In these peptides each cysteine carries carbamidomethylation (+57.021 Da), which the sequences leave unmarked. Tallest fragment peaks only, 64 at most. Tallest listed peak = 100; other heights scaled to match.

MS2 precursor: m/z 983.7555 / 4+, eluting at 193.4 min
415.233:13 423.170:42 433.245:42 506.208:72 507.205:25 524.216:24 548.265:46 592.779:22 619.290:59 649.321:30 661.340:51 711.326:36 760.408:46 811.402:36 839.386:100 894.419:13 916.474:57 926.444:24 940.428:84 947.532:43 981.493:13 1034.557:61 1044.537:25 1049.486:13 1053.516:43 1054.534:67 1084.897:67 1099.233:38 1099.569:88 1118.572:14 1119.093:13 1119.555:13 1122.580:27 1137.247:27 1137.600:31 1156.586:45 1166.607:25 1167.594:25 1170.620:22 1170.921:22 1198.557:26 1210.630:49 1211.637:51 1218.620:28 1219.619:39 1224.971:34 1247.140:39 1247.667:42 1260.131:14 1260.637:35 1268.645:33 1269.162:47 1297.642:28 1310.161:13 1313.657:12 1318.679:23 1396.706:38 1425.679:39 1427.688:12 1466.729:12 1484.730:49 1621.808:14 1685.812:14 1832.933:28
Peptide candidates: {"CVYTIPAHQNLVTGVK[Carbamyl]FEPIHGNFLLTGAYDNTAK": "99%"}
PTMs: carbamylation on K16; Elemental formula: C178H271N47O52S; Calculated mass: 3930.9727 Da; Error: +5.1 ppm; Explained intensity: 57%; Bonds covered: 21 of 34; From protein: U4/U6 small nuclear ribonucleoprotein Prp4 (PRPF4, O43172); Protein's organism: Homo sapiens; Residues whose order the peaks leave open: C1-V2, P6-N10, T13-K16, F17-E18, G28-A29, N32-K35
Fragment ions:
  433.245 y4
  548.265 y5
  711.326 y6
  839.386 y8
  940.428 y9
  1053.516 y10
  1166.607 y11
  1313.657 y12
  1427.688 y13
  1484.730 y14
  1621.808 y15
  811.402 y15 2+
  916.474 y17 2+
  1054.534 y19 2+
  1268.645 y23 2+
  1099.233 y30 3+
  1170.620 y32 3+
  1224.971 y33 3+
  423.170 b3
  524.216 b4
  592.779 b10 2+
  1297.642 b11
  649.321 b11 2+
  1396.706 b12
  1099.569 b19 2+
  1310.161 b23 2+
  415.233 y4-H2O
  1466.729 y14-H2O
  1260.131 y23-NH3 2+
  506.208 b4-H2O
  619.290 b5-H2O
  661.340 internal PAHQNL
  1260.637 y23-NH3 2+ isotope

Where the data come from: Biological source: Homo sapiens. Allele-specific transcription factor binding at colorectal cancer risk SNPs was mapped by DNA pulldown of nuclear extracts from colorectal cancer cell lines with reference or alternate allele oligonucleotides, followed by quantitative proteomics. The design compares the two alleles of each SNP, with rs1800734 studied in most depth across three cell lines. The sample: strain: LoVo. Proteins were subjected to digestion with trypsin. Fragmented using HCD.